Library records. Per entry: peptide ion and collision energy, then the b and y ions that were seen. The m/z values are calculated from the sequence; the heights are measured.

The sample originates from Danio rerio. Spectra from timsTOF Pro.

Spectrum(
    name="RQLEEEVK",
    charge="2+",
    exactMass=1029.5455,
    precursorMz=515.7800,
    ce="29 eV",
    mz_array=[246.181, 285.167, 375.224, 398.251, 504.266, 527.294, 633.309, 656.336, 746.393, 785.379, 874.452, 884.447],
    intensity_array=[130, 155, 144, 353, 138, 189, 138, 999, 25, 542, 68, 372],
    ion=["y2", "b2", "y3", "b3", "y4", "b4", "y5", "b5", "y6", "b6", "y7", "b7"]
)

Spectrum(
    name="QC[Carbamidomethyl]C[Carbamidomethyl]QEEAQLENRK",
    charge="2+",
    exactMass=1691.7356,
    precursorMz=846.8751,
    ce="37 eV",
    mz_array=[289.096, 303.214, 417.257, 449.127, 546.299, 577.186, 659.383, 858.479, 987.522, 1147.451, 1276.493],
    intensity_array=[302, 697, 743, 999, 488, 837, 581, 488, 302, 209, 302],
    ion=["b2", "y2", "y3", "b3", "y4", "b4", "y5", "y7", "y8", "b9", "b10"]
)

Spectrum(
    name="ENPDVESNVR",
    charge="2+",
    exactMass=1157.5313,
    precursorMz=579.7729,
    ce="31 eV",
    mz_array=[456.173, 475.262, 604.305, 684.284, 703.373, 818.400, 915.453],
    intensity_array=[618, 454, 999, 599, 164, 890, 726],
    ion=["b4", "y4", "y5", "b6", "y6", "y7", "y8"]
)

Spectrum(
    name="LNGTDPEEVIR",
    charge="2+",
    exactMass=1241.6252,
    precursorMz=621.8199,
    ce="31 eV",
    mz_array=[228.134, 285.156, 288.203, 386.203, 387.271, 501.230, 516.314, 645.357, 727.326, 742.409, 857.436, 958.484, 1015.505, 1068.521, 1129.548],
    intensity_array=[899, 422, 211, 300, 300, 222, 444, 555, 433, 999, 466, 488, 422, 100, 289],
    ion=["b2", "b3", "y2", "b4", "y3", "b5", "y4", "y5", "b7", "y6", "y7", "y8", "y9", "b10", "y10"]
)

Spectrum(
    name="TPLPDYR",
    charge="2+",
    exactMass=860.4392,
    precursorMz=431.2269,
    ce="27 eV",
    mz_array=[199.108, 312.192, 338.182, 453.209, 524.271, 550.262, 663.346, 760.399],
    intensity_array=[162, 147, 745, 165, 150, 999, 622, 211],
    ion=["b2", "b3", "y2", "y3", "b5", "y4", "y5", "y6"]
)

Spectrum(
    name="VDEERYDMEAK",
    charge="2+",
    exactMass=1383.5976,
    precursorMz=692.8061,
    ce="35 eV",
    mz_array=[218.150, 344.145, 347.193, 473.188, 478.233, 593.260, 629.289, 756.323, 792.352, 907.379, 912.424, 1038.420, 1041.467, 1167.462, 1170.510, 1238.499, 1285.536],
    intensity_array=[510, 161, 530, 154, 945, 302, 288, 141, 255, 999, 194, 456, 261, 456, 161, 168, 241],
    ion=["y2", "b3", "y3", "b4", "y4", "y5", "b5", "y6", "b6", "b7", "y7", "b8", "y8", "b9", "y9", "b10", "y10"]
)

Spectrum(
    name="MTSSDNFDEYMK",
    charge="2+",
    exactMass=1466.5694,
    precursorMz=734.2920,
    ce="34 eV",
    mz_array=[233.095, 278.153, 407.159, 441.217, 522.186, 570.259, 636.229, 685.286, 832.355, 898.325, 946.398, 1027.367, 1061.424, 1148.456, 1190.431, 1235.489, 1336.536],
    intensity_array=[952, 999, 172, 343, 796, 578, 406, 609, 702, 234, 140, 593, 390, 156, 390, 297, 312],
    ion=["b2", "y2", "b4", "y3", "b5", "y4", "b6", "y5", "y6", "b8", "y7", "b9", "y8", "y9", "b10", "y10", "y11"]
)

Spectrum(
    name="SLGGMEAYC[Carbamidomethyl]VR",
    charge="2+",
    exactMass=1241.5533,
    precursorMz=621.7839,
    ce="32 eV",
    mz_array=[258.145, 315.166, 434.218, 446.207, 575.249, 597.281, 646.286, 668.318, 797.361, 928.402, 985.423, 1042.444, 1155.529],
    intensity_array=[98, 124, 242, 121, 350, 999, 118, 878, 636, 276, 172, 636, 40],
    ion=["b3", "b4", "y3", "b5", "b6", "y4", "b7", "y5", "y6", "y7", "y8", "y9", "y10"]
)

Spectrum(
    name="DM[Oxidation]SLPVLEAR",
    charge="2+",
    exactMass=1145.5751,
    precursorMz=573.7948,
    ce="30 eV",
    mz_array=[350.102, 375.199, 587.351, 684.404, 797.488, 884.520],
    intensity_array=[698, 206, 333, 999, 333, 238],
    ion=["b3", "y3", "y5", "y6", "y7", "y8"]
)

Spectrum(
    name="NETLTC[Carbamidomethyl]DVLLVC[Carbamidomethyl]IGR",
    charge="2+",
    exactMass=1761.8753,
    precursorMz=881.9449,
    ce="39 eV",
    mz_array=[244.093, 345.140, 458.225, 505.255, 559.272, 604.324, 717.408, 830.492, 929.560, 933.398, 1044.587, 1046.482, 1159.566, 1204.618, 1305.665],
    intensity_array=[835, 688, 999, 180, 410, 508, 197, 360, 753, 573, 147, 197, 180, 704, 328],
    ion=["b2", "b3", "b4", "y4", "b5", "y5", "y6", "y7", "y8", "b8", "y9", "b9", "b10", "y10", "y11"]
)